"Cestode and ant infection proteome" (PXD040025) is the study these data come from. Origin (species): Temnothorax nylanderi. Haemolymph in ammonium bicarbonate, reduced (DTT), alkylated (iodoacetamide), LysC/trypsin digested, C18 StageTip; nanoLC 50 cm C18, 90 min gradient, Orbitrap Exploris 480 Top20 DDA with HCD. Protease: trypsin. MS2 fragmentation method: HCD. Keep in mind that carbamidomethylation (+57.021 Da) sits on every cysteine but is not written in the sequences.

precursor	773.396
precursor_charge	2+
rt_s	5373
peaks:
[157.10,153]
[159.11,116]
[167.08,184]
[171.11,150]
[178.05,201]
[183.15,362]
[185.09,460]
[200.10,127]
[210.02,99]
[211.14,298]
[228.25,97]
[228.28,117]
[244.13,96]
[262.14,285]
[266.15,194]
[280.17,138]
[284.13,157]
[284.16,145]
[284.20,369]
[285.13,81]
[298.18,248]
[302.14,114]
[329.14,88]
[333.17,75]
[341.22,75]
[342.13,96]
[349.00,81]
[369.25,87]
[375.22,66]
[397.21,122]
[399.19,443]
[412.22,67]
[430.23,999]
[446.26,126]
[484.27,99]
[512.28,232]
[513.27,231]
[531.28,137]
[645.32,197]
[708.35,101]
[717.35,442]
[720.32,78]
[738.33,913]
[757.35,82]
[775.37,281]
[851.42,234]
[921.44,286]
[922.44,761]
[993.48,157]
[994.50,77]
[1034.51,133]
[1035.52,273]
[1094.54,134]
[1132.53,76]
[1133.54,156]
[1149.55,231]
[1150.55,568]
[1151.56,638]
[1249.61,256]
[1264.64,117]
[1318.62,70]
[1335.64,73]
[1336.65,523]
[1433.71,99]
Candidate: LPSVDLFENTPADK
Match probability: 99%
Molecular formula: C69H108N16O24; Share of listed intensity explained: 38%; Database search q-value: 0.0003; Precursor neutral mass: 1544.777 Da
Peaks accounted for:
430.23 y4
399.19 internal-PSVD
183.15 a2
211.14 b2
921.44 y8
262.14 y2
298.18 b3
512.28 b5
1149.55 y10
513.27 y5-H2O
645.32 y6
266.15 internal-PSV-H2O
284.16 internal-PSV
280.17 b3-H2O
531.28 y5
1034.51 y9
302.14 internal-SVD
708.35 y13-NH3++
484.27 a5
244.13 y2-H2O
1132.53 y10-NH3
333.17 y3
1335.64 y12
1318.62 y12-NH3
412.22 y4-H2O